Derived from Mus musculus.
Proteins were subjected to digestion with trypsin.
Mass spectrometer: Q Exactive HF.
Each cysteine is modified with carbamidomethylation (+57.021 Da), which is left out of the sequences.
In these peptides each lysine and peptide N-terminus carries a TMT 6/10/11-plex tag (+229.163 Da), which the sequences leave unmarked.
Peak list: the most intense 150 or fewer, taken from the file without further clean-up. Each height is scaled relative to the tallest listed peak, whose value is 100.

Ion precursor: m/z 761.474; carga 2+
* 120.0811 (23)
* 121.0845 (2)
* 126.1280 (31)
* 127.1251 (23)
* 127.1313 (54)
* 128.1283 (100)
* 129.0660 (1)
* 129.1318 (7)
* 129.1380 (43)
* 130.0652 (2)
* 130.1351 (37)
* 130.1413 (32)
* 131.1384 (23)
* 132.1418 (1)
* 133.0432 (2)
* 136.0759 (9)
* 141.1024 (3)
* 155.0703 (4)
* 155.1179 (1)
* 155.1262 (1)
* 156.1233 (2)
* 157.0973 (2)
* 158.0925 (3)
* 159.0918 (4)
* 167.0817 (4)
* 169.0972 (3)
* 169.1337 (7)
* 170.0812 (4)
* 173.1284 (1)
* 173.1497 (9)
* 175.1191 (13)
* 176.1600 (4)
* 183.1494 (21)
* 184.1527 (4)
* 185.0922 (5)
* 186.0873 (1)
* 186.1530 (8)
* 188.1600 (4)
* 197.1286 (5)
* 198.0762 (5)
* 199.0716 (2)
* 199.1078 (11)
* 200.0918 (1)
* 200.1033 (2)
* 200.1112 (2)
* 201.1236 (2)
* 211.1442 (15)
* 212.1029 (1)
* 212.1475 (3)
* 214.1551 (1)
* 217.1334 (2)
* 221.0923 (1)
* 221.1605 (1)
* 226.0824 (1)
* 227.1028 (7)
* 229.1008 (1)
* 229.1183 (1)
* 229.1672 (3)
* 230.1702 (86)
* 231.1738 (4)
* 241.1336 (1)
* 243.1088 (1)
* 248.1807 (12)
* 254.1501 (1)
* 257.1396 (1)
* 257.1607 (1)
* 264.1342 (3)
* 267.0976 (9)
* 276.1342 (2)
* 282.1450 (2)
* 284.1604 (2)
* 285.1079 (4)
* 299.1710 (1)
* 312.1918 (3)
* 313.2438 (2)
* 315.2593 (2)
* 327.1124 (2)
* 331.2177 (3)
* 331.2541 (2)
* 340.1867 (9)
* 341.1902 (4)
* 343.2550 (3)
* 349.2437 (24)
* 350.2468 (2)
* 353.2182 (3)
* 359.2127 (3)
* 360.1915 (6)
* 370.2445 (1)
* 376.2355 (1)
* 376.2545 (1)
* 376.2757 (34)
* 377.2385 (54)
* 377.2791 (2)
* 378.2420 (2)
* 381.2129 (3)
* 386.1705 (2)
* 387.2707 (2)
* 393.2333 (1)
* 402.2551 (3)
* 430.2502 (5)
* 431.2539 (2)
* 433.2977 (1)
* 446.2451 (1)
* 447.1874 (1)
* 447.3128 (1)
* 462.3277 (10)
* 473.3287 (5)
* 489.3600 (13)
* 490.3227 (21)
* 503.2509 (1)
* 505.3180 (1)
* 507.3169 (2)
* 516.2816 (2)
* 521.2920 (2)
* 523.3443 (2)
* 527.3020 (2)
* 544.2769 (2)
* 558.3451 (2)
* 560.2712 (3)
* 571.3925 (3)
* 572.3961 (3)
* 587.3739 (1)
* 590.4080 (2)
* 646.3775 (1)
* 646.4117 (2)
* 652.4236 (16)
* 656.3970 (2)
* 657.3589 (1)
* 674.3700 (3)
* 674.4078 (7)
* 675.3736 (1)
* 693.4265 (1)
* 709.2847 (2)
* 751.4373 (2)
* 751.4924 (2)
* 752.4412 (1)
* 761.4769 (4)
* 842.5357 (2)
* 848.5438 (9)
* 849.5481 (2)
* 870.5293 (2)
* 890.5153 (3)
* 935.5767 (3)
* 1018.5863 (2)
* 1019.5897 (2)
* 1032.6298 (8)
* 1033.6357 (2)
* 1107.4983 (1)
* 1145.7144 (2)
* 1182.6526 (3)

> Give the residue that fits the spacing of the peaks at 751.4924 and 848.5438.
The interval measures 97.0514 and matches proline (P), residue mass 97.0528.

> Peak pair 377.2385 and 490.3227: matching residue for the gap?
Gap of 113.0842 observed, consistent with residue mass 113.0841 for leucine or isoleucine (L/I).

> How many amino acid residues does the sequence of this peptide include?
It contains 9 residues.

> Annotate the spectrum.
128.13 -> tag reporter, 230.17 -> cleaved tag, 127.13 -> tag reporter, 377.24 -> b1, 129.14 -> tag reporter, 130.14 -> tag reporter, 376.28 -> y1, 130.14 -> tag reporter, 126.13 -> tag reporter, 349.24 -> a1, 120.08 -> F immonium, 131.14 -> tag reporter, 127.13 -> tag reporter, 490.32 -> b2, 652.42 -> y3, 489.36 -> y2, 462.33 -> a2, 848.54 -> y5, 136.08 -> Y immonium, 1032.63 -> y7, 129.13 -> tag reporter, 674.41 -> b4, 360.19 -> int(PVY), 761.48 -> parent^2+, 231.17 -> cleaved tag M+1, 381.21 -> int(PSPV), 935.58 -> y6, 264.13 -> int(PSP-18), 377.28 -> y1 M+1, 378.24 -> b1 M+1, 870.53 -> b6, 656.40 -> b4-18, 849.55 -> y5 M+1, 282.15 -> int(PSP), 284.16 -> int(SPV), 751.49 -> y4, 544.28 -> int(PSPVY), 842.54 -> a6, 1033.64 -> y7 M+1, 350.25 -> a1 M+1, 1145.71 -> y8, 121.08 -> F immonium M+1, 646.41 -> a4, 657.36 -> int(PSPVYL), 587.37 -> b3, 132.14 -> tag reporter M+1

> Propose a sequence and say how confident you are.
FLPSPVYLK 0.99

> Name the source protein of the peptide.
Glutathione S-transferase Mu 6 (Gstm6, O35660), residues 203 to 211.

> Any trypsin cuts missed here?
No site was missed.

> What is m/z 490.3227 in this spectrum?
The signal at m/z 490.3227 corresponds to b2, namely the first 2 residues (FL), charge 1+.